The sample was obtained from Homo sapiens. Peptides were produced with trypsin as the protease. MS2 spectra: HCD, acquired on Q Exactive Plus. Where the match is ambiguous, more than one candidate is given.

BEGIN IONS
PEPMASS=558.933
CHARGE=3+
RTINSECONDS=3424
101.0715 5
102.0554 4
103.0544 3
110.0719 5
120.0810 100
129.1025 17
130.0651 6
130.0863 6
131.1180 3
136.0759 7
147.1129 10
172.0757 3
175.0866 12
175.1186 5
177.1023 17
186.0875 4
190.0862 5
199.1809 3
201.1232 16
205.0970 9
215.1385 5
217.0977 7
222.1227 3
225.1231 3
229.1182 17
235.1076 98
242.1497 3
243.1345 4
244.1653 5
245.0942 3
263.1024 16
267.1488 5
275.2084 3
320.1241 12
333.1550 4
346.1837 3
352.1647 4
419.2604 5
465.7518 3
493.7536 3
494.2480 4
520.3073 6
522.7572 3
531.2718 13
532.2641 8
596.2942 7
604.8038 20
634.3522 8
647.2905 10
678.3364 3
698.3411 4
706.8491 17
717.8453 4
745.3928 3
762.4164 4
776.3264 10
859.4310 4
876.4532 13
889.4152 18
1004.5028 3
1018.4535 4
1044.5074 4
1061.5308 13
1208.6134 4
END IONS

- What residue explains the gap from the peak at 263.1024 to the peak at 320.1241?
  Measured gap 57.0217 versus residue mass 57.0215: a match to glycine (G).

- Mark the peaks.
  147.11 y_1 +K; 275.21 y_2 +K; 419.26 y_4 +GS; 520.31 y_5 +T; 634.35 y_6 +N; 762.42 y_7 +Q; 876.45 y_8 +N; 1004.50 y_9 +Q; 1061.53 y_10 +G; 531.27 y_10²⁺; 1208.61 y_11 +F; 604.80 y_11²⁺; 678.34 y_12²⁺ +F; 706.85 y_13²⁺ +G; 263.10 b_2 +DF; 320.12 b_3 +G; 129.10 y_1-H2O; 130.09 y_1-NH3; 745.39 y_7-NH3; 859.43 y_8-NH3; 493.75 y_9-H2O²⁺; 494.25 y_9-NH3²⁺; 1044.51 y_10-NH3; 522.76 y_10-NH3²⁺; 596.29 y_11-NH3²⁺; 698.34 y_13-NH3²⁺; 245.09 b_2-H2O; 235.11 a_2; 177.10 int. FG-CO; 186.09 int. GQ; 205.10 int. FG; 333.16 int. FGQ; 352.16 int. FGF; 101.07 immonium Q; 120.08 immonium F

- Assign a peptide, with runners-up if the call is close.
  DFGFFGQNQNTGSKK, probability 99%

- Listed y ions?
  y1, y2, y4, y5, y6, y7, y8, y9, y10, y11, y12 and y13.

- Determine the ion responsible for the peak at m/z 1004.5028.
  Assignment for m/z 1004.5028: y_9, i.e. the last 9 residues (QNQNTGSKK), charge 1+.

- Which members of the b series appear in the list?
  b2 and b3.